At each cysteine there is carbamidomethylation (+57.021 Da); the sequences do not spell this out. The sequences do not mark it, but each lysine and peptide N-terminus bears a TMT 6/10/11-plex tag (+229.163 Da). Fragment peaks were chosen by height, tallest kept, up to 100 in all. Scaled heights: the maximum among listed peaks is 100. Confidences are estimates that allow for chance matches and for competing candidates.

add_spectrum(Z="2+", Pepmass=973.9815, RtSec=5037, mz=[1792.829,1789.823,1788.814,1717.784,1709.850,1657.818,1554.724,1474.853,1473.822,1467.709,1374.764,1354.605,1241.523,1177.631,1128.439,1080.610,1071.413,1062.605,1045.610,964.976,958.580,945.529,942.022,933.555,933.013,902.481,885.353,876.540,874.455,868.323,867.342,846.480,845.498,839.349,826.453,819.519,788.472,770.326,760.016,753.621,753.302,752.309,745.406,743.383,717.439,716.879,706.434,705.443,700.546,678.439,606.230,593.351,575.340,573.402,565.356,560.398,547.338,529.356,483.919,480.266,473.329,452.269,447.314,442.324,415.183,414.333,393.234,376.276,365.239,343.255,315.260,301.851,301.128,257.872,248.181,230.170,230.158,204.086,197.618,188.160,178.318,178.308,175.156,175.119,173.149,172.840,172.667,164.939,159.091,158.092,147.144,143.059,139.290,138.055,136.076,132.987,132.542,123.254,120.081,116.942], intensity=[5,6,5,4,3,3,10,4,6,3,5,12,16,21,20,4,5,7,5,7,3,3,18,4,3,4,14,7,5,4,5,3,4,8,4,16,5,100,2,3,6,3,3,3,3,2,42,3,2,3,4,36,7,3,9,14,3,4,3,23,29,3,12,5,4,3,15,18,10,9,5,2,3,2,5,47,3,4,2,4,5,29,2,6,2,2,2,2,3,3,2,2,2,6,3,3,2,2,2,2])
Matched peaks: 175.119 (y1 +R), 770.326 (y7), 885.353 (y8 +N(deam)), 1071.413 (y10 +GE), 1128.439 (y11 +G), 1241.523 (y12 +I), 1354.605 (y13 +I), 1554.724 (y15 +SI), 393.234 (b1 +Y), 480.266 (b2 +S), 593.351 (b3 +I), 706.434 (b4 +I), 819.519 (b5 +I), 876.540 (b6 +G), 933.555 (b7 +G), 1062.605 (b8 +E), 1177.631 (b9 +N(deam)), 158.092 (y1-17), 606.230 (y6-17), 752.309 (y7-18), 753.302 (y7-17), 867.342 (y8-18), 868.323 (y8-17), 575.340 (b3-18), 365.239 (a1), 452.269 (a2), 565.356 (a3), 678.439 (a4), 964.976 (prec-18^2), 120.081 (F immonium), 136.076 (Y immonium), 230.170 (tag ion)
Possible peptides: {"YSIIIGGEN(deam)FGCGSSR": 0.99}
PTMs: deamidation on N9 | Molecular formula: C81[13C]4H132N21[15N]O28S | Theoretical neutral mass: 1945.9407 Da | Mass error: +4.0 ppm | Explained intensity: 58% | Observed mass: 1945.948 Da | Order not shown by the fragments: F10-S15

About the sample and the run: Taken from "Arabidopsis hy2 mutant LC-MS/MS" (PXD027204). The sample was obtained from Arabidopsis thaliana. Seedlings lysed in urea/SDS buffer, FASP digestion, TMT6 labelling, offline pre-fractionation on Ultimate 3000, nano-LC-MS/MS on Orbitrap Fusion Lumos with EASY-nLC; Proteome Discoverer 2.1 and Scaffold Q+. The sample: strain: Col-4; material: seedlings; genotype: wild type; medium: half-strength Murashige and Skoog, 1% sucrose, agar; fraction: 5. Digested with trypsin. Acquisition details: instrument Orbitrap Fusion Lumos, fragmentation HCD.